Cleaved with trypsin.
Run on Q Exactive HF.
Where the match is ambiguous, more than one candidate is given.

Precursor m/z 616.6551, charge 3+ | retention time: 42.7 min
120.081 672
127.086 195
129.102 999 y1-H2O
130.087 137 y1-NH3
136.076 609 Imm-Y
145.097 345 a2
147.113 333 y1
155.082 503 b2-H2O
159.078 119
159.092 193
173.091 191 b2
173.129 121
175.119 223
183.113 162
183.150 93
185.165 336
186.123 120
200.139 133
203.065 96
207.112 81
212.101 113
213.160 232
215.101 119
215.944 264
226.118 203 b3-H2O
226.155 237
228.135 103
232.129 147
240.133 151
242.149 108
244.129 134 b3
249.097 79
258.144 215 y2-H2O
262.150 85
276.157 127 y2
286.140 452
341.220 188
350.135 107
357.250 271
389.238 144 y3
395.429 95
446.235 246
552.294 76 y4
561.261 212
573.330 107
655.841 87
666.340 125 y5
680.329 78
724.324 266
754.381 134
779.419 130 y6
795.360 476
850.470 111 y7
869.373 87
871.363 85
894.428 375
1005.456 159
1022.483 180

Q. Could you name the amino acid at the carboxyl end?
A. Lysine, written K.

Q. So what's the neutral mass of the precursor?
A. 1846.943 Da, which is the difference m/z − 1.00728 multiplied by 3.

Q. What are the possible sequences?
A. ATASGPKQQEALNYLEK (very high)